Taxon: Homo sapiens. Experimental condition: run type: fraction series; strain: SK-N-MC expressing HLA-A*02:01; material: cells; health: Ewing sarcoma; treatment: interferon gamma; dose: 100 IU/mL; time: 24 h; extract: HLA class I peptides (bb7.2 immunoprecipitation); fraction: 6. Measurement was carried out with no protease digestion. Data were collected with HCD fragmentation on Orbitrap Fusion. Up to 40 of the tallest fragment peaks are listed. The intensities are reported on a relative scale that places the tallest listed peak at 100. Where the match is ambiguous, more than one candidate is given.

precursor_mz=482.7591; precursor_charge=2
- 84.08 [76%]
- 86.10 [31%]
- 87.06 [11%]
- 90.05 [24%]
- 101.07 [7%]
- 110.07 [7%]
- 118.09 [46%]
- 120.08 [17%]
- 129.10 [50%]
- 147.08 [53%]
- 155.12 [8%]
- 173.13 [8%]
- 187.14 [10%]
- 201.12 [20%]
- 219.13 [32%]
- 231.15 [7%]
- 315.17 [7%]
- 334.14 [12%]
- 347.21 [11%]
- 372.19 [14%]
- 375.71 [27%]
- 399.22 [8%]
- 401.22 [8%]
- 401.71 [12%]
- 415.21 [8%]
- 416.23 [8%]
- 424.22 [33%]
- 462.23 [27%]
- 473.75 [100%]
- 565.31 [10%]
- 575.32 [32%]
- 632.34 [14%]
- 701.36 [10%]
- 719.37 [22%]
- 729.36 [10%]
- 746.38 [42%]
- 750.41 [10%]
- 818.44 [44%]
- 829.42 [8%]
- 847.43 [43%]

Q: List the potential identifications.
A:
#1 KFADIGNTV (0.99)

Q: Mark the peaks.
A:
y1: 118.09
y2: 219.13
b3: 347.21
b4: 462.23
b5: 575.32
b6: 632.34
b7: 746.38
b8: 847.43
b8^2: 424.22
y2-H2O: 201.12
y3-H2O: 315.17
y4-H2O: 372.19
b7-NH3: 729.36
b8-H2O: 829.42
b8-H2O^2: 415.21
precursor-H2O^2: 473.75
FAD internal: 334.14
imm(K-NH3): 84.08
imm(L/I): 86.10
imm(N): 87.06
imm(F): 120.08

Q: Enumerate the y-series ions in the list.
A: y1 and y2.